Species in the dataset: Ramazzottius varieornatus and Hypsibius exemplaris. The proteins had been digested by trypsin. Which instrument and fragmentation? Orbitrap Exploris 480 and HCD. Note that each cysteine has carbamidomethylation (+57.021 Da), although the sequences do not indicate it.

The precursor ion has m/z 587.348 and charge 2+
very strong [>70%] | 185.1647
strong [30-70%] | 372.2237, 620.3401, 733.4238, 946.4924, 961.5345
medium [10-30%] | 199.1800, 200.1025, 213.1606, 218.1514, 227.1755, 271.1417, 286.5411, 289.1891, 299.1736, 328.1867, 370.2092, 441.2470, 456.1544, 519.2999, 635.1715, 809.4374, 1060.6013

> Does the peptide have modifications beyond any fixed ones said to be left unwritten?
None to report.

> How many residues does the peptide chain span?
11 amino acid residues.

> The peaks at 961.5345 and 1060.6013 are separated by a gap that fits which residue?
gap=99.0668; residue=valine (V); residue mass=99.0684

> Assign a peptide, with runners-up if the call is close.
IVDLLTFPGAK
ID confidence: 0.99
Other candidates: none found

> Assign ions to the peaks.
m/z 185.16: a2
m/z 961.53: y9
m/z 372.22: y4
m/z 733.42: y7
m/z 620.34: y6
m/z 328.19: b3
m/z 218.15: y2
m/z 199.18: internal-LL-CO
m/z 227.18: internal-LL
m/z 213.16: b2
m/z 1060.60: y10

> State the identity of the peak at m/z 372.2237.
For m/z 372.2237, the assignment is y4: the last 4 residues (PGAK), charge 1+.

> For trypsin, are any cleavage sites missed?
No missed cleavages.

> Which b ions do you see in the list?
b2 and b3.